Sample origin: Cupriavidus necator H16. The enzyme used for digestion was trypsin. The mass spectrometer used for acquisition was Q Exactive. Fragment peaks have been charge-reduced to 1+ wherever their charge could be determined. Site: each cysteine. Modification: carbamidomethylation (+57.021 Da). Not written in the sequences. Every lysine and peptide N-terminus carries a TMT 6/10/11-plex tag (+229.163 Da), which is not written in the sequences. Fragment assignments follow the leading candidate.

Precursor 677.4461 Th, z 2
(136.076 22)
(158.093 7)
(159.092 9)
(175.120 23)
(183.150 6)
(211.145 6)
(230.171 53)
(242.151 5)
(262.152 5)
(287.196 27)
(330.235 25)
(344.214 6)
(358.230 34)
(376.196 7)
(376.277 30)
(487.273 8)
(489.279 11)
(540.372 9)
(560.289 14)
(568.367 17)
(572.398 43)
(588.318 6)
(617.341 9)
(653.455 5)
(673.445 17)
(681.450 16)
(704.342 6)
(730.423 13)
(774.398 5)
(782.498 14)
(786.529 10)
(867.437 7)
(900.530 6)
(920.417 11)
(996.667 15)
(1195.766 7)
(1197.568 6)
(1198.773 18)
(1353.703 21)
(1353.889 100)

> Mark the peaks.
376.277  y1
572.398  y3
673.445  y4
786.529  y5
996.667  y7
358.230  b2
568.367  b4
681.450  b5
782.498  b6
330.235  a2
540.372  a4
653.455  a5
1353.889  prec
230.171  tag ion

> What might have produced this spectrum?
GAPILTPVK
Conf.: very high, 99%

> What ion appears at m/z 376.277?
Ion: y1. m/z: 376.277. Corresponds to the last residue (K), charge 1+.